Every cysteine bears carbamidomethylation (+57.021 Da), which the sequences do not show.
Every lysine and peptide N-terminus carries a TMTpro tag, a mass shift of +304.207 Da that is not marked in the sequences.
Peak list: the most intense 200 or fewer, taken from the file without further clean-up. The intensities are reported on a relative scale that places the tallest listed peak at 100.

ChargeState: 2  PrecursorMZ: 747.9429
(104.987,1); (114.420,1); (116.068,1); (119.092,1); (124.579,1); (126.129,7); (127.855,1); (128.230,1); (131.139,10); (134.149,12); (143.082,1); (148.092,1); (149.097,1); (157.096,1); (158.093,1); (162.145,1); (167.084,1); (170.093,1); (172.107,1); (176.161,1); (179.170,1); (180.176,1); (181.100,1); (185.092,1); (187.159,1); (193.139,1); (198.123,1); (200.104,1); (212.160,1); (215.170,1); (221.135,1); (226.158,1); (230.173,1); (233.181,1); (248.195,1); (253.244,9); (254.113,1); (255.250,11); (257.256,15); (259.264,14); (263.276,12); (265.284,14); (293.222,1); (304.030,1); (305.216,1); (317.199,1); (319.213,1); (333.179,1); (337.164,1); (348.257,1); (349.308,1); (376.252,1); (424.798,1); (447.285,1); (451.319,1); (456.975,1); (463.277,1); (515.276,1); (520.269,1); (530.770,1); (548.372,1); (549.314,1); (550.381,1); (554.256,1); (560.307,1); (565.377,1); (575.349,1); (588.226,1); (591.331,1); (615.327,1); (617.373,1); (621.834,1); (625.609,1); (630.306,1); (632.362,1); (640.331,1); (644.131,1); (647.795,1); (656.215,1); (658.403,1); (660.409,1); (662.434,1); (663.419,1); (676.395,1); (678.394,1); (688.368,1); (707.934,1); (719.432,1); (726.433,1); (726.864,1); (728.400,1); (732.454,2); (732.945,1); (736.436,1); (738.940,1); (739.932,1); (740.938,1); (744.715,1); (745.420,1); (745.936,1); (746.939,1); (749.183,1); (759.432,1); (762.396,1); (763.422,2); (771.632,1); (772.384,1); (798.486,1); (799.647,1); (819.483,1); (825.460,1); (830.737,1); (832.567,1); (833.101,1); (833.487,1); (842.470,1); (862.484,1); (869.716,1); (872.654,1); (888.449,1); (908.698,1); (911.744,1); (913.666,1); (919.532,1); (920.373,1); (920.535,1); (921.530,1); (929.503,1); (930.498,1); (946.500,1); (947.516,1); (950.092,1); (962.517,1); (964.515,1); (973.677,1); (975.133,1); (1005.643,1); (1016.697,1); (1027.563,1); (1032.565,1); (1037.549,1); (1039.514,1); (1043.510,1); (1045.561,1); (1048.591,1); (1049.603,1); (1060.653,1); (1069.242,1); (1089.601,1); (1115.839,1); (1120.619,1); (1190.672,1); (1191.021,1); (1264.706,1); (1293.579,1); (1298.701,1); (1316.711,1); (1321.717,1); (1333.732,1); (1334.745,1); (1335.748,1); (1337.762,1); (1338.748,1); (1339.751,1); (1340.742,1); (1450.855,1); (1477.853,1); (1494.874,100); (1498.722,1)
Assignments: 126.129 = tag reporter; 131.139 = tag reporter; 134.149 = tag reporter; 305.216 = whole tag; 348.257 = a_1; 376.252 = b_1; 447.285 = b_2; 451.319 = y_1; 548.372 = y_2; 575.349 = b_3; 676.395 = b_4; 732.454 = y_4; 738.940 = parent-H2O 2+; 745.420 = b_5-H2O; 763.422 = b_5; 819.483 = y_5; 842.470 = b_6-H2O; 929.503 = b_7-H2O; 930.498 = b_7-NH3; 947.516 = b_7; 1048.591 = y_7; 1494.874 = parent
Rank 1: AAQTSPSPK, 0.85 or another sequence or form, 0.15
Molecular formula: C53[13C]14H113N13[15N]4O20; Precursor mass error: +0.9 ppm; Intensity explained: 59%; Bonds covered: 7 of 8; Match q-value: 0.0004; Specificity: one end was not made by the enzyme

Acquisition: The sample comes from Cricetulus griseus. Sample conditions: run type: fraction series; strain: CHO-K1 GS; material: cells; extract: tryptic peptides, high pH reversed-phase fraction; fraction: fraction 3. Proteins were cut into peptides with trypsin. The spectra were recorded on timsTOF Pro.